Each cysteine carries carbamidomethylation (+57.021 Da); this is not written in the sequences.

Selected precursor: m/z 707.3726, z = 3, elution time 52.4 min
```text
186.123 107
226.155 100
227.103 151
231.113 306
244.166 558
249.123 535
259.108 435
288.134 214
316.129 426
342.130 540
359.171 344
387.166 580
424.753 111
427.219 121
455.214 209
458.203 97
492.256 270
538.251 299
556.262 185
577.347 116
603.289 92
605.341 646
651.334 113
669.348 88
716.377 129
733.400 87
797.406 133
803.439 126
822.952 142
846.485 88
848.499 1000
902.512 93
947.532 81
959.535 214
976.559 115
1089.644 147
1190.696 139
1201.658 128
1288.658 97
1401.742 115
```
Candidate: EFGAAPEDLTLQPSGLHIPK
ID confidence: 0.90
Other possibilities: none in contention
Calculated monoisotopic mass: 2119.0950 Da
Mass error: +0.5 ppm
Explained intensity: 71%
Cleavages seen: 6 of 19
Order not shown by the fragments: E1-A5, P6-L9, P13-I18, P19-K20
Peak labels:
mz,ion
244.166,y2
848.499,y8
424.753,y8(2+)
976.559,y9
1089.644,y10
1190.696,y11
822.952,y15(2+)
226.155,y2-H2O
959.535,y9-NH3
259.108,b2-H2O
316.129,b3-H2O
387.166,b4-H2O
458.203,b5-H2O
249.123,a2
227.103,int. PE
342.130,int. PED
455.214,int. PEDL
492.256,int. PSGLH
556.262,int. PEDLT
605.341,int. PSGLHI
669.348,int. PEDLTL

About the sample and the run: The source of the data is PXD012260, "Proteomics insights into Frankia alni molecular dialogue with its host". The origin of the sample is Frankia alni ACN14a. Conditions of this sample: strain: ACN14a. The digestion used trypsin. Measurements were performed with Q Exactive as the instrument.